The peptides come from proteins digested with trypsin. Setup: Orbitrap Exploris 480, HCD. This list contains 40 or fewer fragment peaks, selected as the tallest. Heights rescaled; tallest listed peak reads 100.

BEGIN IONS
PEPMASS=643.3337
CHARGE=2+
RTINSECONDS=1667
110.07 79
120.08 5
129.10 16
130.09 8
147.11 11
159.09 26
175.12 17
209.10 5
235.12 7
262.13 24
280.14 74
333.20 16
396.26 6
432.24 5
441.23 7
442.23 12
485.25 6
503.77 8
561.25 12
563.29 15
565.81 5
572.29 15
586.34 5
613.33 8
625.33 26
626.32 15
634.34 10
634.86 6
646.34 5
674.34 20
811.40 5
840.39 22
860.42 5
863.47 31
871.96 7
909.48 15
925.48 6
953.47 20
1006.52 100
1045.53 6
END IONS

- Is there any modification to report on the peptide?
  No, none.

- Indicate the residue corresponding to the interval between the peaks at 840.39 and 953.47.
  Gap of 113.08 observed, consistent with residue mass 113.08 for leucine or isoleucine (L/I).

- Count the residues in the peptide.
  12 residues long.

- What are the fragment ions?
  * 1006.52 = y9
* 110.07 = immonium H
* 280.14 = b3
* 159.09 = immonium W
* 262.13 = b3-H2O
* 840.39 = b9
* 953.47 = b10
* 129.10 = y1-H2O
* 333.20 = y2
* 909.48 = y8
* 572.29 = y10^2
* 147.11 = y1
* 634.34 = y5
* 503.77 = y9^2
* 130.09 = y1-NH3
* 235.12 = int. HP
* 925.48 = a10
* 120.08 = immonium F
* 209.10 = int. AH

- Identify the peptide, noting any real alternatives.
  AAHPGFAGMLWK (prob. 0.99)

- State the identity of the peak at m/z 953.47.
  The annotation at m/z 953.47 is b10, which stands for the first 10 residues (AAHPGFAGML), charge 1+.

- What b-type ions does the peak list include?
  b3, b9 and b10.